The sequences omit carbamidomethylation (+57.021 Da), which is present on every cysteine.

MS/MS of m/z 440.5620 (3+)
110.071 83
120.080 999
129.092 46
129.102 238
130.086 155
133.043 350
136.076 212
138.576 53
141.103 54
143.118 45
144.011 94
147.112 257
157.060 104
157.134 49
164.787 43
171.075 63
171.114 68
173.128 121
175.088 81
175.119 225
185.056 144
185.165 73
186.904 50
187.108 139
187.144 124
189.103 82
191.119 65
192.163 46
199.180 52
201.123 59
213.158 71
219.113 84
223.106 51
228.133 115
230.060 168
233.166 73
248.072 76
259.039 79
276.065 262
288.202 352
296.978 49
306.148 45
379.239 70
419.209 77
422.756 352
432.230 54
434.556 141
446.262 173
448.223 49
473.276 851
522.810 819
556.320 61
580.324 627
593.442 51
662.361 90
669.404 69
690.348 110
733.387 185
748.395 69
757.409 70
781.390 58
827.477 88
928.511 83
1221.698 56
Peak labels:
ion	m/z
y1 +R	175.119
y2 +I	288.202
y6++	379.239
y7++ +S	422.756
y8++ +T	473.276
y9++ +V	522.810
y10++ +D	580.324
b2 +CD	276.065
y4-NH3	556.320
y5-NH3	669.404
y7-NH3	827.477
y8-NH3	928.511
a1	133.043
a2	248.072
precursor-H2O+++	434.556
VT-CO internal	173.128
VT internal	201.123
Match: CDVTSALREIR 99%
PTMs: only the fixed ones; Share of listed intensity explained: 47%; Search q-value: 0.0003; Precursor neutral mass: 1318.664 Da

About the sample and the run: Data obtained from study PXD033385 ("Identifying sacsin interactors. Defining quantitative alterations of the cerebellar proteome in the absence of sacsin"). The study covers Homo sapiens and Mus musculus. Sample details: strain: C57BL/6; material: cerebellum; genotype: wild type; extract: whole tissue lysate (8 M urea); method: Orbitrap Exploris 480. Digested with trypsin. Precursor fragmentation: HCD.